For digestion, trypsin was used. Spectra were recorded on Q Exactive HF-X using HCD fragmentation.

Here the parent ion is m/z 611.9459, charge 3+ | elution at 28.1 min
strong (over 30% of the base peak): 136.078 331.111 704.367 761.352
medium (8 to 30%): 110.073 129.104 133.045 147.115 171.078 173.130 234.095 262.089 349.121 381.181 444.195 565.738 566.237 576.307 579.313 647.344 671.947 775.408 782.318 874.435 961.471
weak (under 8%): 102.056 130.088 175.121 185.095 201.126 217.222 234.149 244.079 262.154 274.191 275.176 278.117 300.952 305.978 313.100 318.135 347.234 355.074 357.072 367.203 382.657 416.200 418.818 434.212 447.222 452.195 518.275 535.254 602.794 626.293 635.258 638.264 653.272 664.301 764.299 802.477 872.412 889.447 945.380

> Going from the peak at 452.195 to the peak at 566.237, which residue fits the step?
The two peaks differ by 114.042; this matches asparagine (N), residue mass 114.043.

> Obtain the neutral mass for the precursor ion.
1832.816 Da; that is (m/z − 1.00728) times 3.

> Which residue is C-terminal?
The residue is lysine (K).

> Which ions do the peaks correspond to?
147.115 y1 +K
234.149 y2 +S
347.234 y3 +I
576.307 y6 +GGD
647.344 y7 +A
704.367 y8 +G
775.408 y9 +A
889.447 y10 +N
452.195 b5
566.237 b6 +N
653.272 b7 +S
782.318 b8 +E
945.380 b9 +Y
565.738 b11(2+) +NA
129.104 y1-H2O
130.088 y1-NH3
626.293 y13-NH3(2+)
635.258 b7-H2O
318.135 b7-H2O(2+)
382.657 b8-H2O(2+)
102.056 imm(E)
110.073 imm(H)
136.078 imm(Y)

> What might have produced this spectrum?
* HGADANSEYNAGAGGDISK, probability 99%

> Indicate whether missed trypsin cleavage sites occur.
Zero.